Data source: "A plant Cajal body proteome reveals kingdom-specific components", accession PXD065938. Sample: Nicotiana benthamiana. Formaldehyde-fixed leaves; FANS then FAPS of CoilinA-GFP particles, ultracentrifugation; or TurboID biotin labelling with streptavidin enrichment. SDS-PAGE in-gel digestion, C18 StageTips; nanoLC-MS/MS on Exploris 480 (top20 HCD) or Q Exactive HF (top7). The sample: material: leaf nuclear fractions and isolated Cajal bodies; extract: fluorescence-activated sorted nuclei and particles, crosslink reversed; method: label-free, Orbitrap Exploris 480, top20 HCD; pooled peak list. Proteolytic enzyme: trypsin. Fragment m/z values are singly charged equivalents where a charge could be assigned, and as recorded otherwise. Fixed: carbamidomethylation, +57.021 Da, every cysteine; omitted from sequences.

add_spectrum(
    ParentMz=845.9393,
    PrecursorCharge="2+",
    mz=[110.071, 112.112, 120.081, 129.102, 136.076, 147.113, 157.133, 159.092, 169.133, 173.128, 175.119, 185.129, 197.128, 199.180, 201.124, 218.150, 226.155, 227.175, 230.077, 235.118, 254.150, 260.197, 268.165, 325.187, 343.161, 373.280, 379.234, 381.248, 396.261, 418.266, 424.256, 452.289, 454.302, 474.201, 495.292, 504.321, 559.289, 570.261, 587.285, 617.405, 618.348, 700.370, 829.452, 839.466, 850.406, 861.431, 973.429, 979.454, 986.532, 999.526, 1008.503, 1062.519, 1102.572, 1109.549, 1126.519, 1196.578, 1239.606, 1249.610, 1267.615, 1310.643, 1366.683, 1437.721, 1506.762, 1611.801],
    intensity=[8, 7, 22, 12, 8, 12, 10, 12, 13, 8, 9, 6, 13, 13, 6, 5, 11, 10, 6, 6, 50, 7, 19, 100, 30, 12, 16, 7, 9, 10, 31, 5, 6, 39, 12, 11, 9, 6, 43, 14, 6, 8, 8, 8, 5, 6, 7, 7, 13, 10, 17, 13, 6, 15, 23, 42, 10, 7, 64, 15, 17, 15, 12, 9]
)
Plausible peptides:
1) (+26)-LNAVASTFQDAESIAK	medium
Matched peaks: 147.113 = y1, 218.150 = y2, 418.266 = y4, 618.348 = y6, 861.431 = y8, 1008.503 = y9, 1109.549 = y10, 1196.578 = y11, 1267.615 = y12, 1366.683 = y13, 1437.721 = y14, 254.150 = b2, 325.187 = b3, 424.256 = b4, 495.292 = b5, 129.102 = y1-H2O, 201.124 = y2-NH3, 1249.610 = y12-H2O, 112.112 = a1, 226.155 = a2, 396.261 = a4, 157.133 = internal IA-CO, 185.129 = internal IA, 120.081 = Imm-F